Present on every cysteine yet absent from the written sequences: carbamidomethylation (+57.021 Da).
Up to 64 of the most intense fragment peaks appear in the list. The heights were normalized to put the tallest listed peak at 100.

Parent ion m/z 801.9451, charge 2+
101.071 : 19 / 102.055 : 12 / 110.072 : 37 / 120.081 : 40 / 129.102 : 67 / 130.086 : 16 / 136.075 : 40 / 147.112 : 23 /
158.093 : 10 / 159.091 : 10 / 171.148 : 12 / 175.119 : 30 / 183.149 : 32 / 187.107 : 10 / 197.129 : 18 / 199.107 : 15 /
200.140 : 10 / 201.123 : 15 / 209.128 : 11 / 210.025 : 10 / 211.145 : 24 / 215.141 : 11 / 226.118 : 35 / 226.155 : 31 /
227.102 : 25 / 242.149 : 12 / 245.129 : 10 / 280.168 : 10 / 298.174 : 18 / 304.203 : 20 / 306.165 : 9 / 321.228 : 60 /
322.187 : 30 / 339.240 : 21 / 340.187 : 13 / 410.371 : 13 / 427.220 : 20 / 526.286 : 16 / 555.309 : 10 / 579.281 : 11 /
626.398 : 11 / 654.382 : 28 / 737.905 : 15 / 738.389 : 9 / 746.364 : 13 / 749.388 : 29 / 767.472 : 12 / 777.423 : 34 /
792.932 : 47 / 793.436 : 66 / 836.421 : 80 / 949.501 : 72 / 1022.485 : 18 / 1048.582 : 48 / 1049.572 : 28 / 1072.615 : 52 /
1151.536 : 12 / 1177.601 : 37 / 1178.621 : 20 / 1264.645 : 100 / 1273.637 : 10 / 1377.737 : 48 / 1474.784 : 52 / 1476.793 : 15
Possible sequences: {"KPLSEVISGIQEFR": "99%"}
Mods: none; Formula: C72H119N19O22; Explained intensity: 63%; Bonds covered: 11 of 13; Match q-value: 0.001; Observed mass: 1601.876 Da; Stretches of unproven order: G9-I10, Q11-E12
Peak identities:
m/z 101.071: imm(Q)
m/z 102.055: imm(E)
m/z 120.081: imm(F)
m/z 158.093: y(1)-NH3
m/z 175.119: y(1)
m/z 183.149: internal PL-CO
m/z 201.123: internal LS
m/z 209.128: b(2)-NH3
m/z 211.145: internal PL
m/z 226.155: b(2)
m/z 242.149: internal IQ
m/z 280.168: internal PLS-H2O
m/z 298.174: internal PLS
m/z 321.228: b(3)-H2O
m/z 322.187: y(2)
m/z 339.240: b(3)
m/z 427.220: internal PLSE
m/z 526.286: internal PLSEV
m/z 555.309: b(5)
m/z 579.281: y(4)
m/z 654.382: b(6)
m/z 737.905: y(13)^2+
m/z 749.388: y(6)
m/z 767.472: b(7)
m/z 792.932: parent-H2O^2+
m/z 793.436: parent-NH3^2+
m/z 836.421: y(7)
m/z 949.501: y(8)
m/z 1048.582: y(9)
m/z 1177.601: y(10)
m/z 1264.645: y(11)
m/z 1377.737: y(12)
m/z 1474.784: y(13)

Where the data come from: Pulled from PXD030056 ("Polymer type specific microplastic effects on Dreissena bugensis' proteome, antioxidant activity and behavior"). Species: Dreissena rostriformis bugensis. Sample details: material: digestive gland. Protein cleavage by trypsin. What were the spectra measured on? Q Exactive HF-X.